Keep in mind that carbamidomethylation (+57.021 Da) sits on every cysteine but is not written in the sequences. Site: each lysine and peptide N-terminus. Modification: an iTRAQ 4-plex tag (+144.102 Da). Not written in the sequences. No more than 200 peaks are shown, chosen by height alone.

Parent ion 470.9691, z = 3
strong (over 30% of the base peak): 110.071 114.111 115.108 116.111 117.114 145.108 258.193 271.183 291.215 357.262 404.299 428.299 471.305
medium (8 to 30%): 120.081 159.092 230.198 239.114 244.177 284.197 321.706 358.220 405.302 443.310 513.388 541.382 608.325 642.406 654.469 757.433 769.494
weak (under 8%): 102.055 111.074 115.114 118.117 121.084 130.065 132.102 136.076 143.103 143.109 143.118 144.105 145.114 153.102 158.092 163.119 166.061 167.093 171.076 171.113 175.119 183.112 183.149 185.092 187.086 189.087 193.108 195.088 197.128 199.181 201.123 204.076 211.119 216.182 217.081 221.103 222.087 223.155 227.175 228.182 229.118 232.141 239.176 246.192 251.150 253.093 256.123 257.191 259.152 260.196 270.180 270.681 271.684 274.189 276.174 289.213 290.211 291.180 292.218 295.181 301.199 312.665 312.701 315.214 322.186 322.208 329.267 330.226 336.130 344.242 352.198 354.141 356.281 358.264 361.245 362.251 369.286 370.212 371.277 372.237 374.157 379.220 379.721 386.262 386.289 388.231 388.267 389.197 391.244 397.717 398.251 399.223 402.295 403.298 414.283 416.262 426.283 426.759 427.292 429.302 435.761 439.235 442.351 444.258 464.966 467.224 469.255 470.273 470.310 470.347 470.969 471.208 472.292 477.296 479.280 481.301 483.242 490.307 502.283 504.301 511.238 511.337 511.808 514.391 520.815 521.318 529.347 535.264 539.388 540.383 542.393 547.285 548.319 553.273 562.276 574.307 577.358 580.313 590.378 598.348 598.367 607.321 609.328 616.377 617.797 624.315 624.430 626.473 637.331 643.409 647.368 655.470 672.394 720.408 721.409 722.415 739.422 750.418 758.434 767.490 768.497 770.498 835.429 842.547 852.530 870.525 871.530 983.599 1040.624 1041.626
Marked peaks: y1 = 291.215, y2 = 404.299, y3²⁺ = 271.183, y4 = 642.406, y4²⁺ = 321.706, y5 = 757.433, y5²⁺ = 379.220, y6²⁺ = 435.761, y7 = 983.599, y8 = 1040.624, y8²⁺ = 520.815, y9²⁺ = 577.358, b1 = 258.193, b2 = 371.277, b3 = 428.299, b4 = 541.382, b5 = 654.469, b6 = 769.494, b8²⁺ = 504.301, y1-NH3 = 274.189, y2-H2O = 386.289, y4-H2O²⁺ = 312.701, y5-H2O = 739.422, y5-H2O²⁺ = 370.212, y6-H2O²⁺ = 426.759, y8-H2O²⁺ = 511.808, b7-H2O = 852.530, a1 = 230.198, a4 = 513.388, a5 = 626.473, parent-H2O³⁺ = 464.966, parent³⁺ = 470.969, LG-CO internal = 143.118, LG internal = 171.113, DT-CO internal = 189.087, LL-CO internal = 199.181, LD-CO internal = 201.123, TH-CO internal = 211.119, DT internal = 217.081, TH-H2O internal = 221.103, HL-CO internal = 223.155, LL internal = 227.175, LD internal = 229.118, TH internal = 239.114, HL internal = 251.150, LGL internal = 284.197, DTH-H2O internal = 336.130, THL internal = 352.198, DTH internal = 354.141, GLLD internal = 399.223, LDTH internal = 467.224, immonium H = 110.071, intact tag = 145.108, tag reporter = 114.111, tag reporter = 115.108, tag reporter = 115.114, tag reporter = 116.111, tag reporter = 117.114, immonium H+i = 111.074, tag reporter+i = 118.117, y3²⁺+i = 271.684, y1+i = 292.218, y4²⁺+i = 322.208, y5²⁺+i = 379.721, y2+i = 405.302, b3+i = 429.302, a4+i = 514.391, y8²⁺+i = 521.318, y4+i = 643.409, b5+i = 655.470, y5+i = 758.434, b6+i = 770.498, y8+i = 1041.626
Sequence: ILGLLDTHLK
How sure: 99%
Mods: only the fixed ones
Formula: C60[13C]6H115N15[15N]2O16
Theoretical neutral mass: 1409.8850 Da
Precursor error: +0.4 ppm
Share of listed intensity explained: 67%
Bonds covered: 9 of 9
Neutral mass: 1409.885 Da

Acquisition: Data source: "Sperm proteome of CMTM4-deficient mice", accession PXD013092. Species: Mus musculus. Conditions of this sample: material: sperm; itraq mix: Cmtm4 knockout and wild type. The digesting enzyme was trypsin. Spectra from Q Exactive.